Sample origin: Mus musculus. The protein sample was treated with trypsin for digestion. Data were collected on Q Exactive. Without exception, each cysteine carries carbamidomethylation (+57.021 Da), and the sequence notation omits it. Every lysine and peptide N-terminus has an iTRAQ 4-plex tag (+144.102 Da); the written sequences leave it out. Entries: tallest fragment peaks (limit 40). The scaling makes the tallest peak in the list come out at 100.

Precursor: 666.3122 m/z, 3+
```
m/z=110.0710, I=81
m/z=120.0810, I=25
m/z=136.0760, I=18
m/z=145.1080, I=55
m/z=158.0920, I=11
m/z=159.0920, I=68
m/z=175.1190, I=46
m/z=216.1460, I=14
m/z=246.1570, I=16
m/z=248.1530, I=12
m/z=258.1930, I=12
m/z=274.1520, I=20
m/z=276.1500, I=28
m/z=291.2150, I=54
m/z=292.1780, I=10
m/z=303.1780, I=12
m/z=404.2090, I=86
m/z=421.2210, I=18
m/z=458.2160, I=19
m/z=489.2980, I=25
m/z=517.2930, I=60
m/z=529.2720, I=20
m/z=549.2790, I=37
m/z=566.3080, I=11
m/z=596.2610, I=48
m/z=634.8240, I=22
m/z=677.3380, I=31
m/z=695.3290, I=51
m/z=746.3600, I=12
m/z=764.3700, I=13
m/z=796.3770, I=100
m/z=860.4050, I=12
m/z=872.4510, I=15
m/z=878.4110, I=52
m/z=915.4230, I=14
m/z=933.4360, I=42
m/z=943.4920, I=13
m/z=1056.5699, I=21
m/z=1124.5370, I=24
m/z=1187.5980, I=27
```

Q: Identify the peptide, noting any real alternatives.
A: EFQQSNWHTVGCGFR (99%)

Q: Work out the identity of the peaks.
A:
- 110.07: imm H
- 120.08: imm F
- 145.11: whole tag
- 158.09: y1-NH3
- 159.09: imm W
- 175.12: y1
- 246.16: a1
- 274.15: b1
- 421.22: b2
- 458.22: y8-H2O++
- 549.28: b3
- 596.26: y5
- 677.34: b4
- 695.33: y6
- 746.36: b5-H2O
- 764.37: b5
- 796.38: y7
- 860.41: b6-H2O
- 878.41: b6
- 915.42: y8-H2O
- 933.44: y8

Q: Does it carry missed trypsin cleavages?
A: No missed cleavages.

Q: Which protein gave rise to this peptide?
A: Methionine adenosyltransferase 2 subunit beta (Mat2b, Q99LB6), residues 47 to 61.

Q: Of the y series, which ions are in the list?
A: y1, y5, y6, y7 and y8.

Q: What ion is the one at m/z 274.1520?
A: The peak at m/z 274.1520 belongs to b1, i.e. the first residue (E), charge 1+.